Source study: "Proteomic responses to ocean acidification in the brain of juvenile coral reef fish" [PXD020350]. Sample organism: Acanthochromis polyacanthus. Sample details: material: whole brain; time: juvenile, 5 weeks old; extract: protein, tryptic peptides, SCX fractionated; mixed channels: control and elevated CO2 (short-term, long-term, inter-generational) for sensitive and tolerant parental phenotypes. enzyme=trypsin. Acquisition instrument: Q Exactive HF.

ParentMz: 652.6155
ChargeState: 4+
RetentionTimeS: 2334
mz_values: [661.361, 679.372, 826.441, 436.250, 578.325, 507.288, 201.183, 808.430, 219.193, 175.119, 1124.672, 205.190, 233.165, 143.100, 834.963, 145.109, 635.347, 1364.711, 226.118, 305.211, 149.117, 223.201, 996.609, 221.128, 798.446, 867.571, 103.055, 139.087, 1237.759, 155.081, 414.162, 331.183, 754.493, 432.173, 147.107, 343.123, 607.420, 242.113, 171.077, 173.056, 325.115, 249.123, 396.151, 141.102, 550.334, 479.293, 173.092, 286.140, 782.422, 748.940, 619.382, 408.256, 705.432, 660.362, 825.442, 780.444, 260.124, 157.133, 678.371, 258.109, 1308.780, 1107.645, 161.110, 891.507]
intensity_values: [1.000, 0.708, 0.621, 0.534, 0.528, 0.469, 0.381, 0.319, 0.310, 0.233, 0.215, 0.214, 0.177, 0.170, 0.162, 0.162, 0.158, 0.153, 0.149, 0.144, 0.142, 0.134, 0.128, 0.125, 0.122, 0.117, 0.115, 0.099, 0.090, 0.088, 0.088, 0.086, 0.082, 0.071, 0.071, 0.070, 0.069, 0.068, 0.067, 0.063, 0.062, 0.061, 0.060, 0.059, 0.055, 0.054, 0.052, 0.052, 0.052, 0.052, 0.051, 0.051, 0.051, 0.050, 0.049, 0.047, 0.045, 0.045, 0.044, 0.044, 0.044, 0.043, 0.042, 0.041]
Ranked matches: {"(+304.21)-MAATFIGN(+0.98)STAIQELFK(+304.21)R": 0.98}
PTMs: an iTRAQ 8-plex tag on the N-terminus, deamidation on N8 and an iTRAQ 8-plex tag on K17
Monoisotopic mass: 2606.4352 Da
Error: -0.9 ppm
Intensity explained: 66%
Bonds covered: 16 of 17
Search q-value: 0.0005
Residues the ladder does not order: G7-N8
Annotated peaks: 155.081 is internal AT-H2O, 173.056 is internal GN(+0.98), 173.092 is internal AT, 175.119 is y1, 221.128 is internal TF-CO, 242.113 is internal STA-H2O, 249.123 is internal TF, 258.109 is internal QE, 260.124 is internal STA, 286.140 is internal IGN(+0.98), 305.211 is cleaved tag, 408.256 is a1, 436.250 is b1, 479.293 is a2, 507.288 is b2, 550.334 is a3, 578.325 is b3, 607.420 is y2, 619.382 is y7^2+, 661.361 is b4-H2O, 679.372 is b4, 705.432 is y9^2+, 748.940 is y10^2+, 754.493 is y3, 798.446 is a5, 808.430 is b5-H2O, 826.441 is b5, 834.963 is y12^2+, 867.571 is y4, 891.507 is y13^2+, 996.609 is y5, 1107.645 is y6-NH3, 1124.672 is y6, 1237.759 is y7, 1308.780 is y8